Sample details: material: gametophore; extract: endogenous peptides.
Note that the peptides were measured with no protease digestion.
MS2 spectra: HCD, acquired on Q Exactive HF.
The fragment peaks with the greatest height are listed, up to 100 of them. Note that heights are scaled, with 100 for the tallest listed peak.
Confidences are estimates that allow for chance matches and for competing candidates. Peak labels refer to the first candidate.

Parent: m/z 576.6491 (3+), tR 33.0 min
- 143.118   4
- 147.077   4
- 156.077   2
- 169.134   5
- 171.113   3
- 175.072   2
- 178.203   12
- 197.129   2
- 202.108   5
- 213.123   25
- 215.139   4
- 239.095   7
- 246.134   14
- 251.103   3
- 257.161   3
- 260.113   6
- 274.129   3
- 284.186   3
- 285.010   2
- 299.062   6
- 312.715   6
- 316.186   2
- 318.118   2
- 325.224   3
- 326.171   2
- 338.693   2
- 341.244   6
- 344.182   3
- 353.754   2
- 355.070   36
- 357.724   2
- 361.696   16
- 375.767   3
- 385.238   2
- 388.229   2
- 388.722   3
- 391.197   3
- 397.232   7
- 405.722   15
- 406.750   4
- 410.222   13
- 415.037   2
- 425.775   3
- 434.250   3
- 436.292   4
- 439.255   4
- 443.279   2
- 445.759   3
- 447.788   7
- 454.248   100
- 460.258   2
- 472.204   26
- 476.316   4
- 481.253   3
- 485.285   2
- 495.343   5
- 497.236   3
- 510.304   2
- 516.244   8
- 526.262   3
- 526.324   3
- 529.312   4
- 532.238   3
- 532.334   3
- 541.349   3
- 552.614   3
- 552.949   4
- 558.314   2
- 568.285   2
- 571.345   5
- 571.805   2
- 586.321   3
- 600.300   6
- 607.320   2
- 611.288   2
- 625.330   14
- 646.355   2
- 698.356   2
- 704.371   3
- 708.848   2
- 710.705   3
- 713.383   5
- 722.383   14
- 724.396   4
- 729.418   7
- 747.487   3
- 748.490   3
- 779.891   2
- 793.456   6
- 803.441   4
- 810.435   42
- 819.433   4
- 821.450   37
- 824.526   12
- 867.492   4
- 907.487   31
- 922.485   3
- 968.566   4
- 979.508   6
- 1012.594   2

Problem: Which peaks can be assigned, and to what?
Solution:
- y5, 472.204
- y6, 600.300
- y7, 713.383
- y8, 810.435
- y8++, 405.722
- y9, 907.487
- y9++, 454.248
- b2, 197.129
- b3, 325.224
- b6, 510.304
- b8, 722.383
- b8++, 361.696
- b9, 821.450
- b8-H2O, 704.371
- b9-H2O, 803.441
- a2, 169.134
- a9, 793.456
- int KGA, 257.161
- int PPLK, 436.292

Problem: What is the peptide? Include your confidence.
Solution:
1. PVKGAGPDVPPLKPPSGD, 98%

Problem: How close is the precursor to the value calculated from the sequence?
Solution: From the calculated m/z, 576.6491, an error of 0.0 ppm follows.

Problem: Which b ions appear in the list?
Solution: b2, b3, b6, b8 and b9.

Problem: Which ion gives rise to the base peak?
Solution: The peak at m/z 454.248 is assigned to y9++, which represents the last 9 residues (PPLKPPSGD), charge 2+.